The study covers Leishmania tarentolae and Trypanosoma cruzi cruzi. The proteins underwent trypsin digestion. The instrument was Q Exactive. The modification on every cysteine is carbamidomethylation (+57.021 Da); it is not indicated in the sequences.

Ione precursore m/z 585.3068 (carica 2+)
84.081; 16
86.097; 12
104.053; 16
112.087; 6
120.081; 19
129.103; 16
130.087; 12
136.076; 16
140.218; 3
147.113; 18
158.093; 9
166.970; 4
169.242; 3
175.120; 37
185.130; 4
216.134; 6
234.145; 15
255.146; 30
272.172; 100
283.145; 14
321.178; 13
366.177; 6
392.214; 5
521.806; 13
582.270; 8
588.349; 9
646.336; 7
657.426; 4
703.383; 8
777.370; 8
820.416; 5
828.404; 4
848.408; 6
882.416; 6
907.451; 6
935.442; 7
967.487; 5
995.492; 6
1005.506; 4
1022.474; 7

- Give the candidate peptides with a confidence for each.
  FYRDQATLR
Match probability: 0.98
Next best: -

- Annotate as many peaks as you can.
  86.10 [immonium L/I], 112.09 [immonium R-NH3], 120.08 [immonium F], 136.08 [immonium Y], 158.09 [y1-NH3+], 175.12 [y1+], 283.15 [a2+], 582.27 [b4+], 588.35 [y5+], 703.38 [y6+], 882.42 [b7+], 995.49 [b8+]
Probable co-eluting peptide: RFSPASMASSK (2+, m/z 584.79): 147.11 [y1+], 234.15 [y2+], 321.18 [y3+], 392.21 [y4+], 646.34 [b6+], 777.37 [b7+], 848.41 [b8+], 935.44 [b9+], 1022.47 [b10+]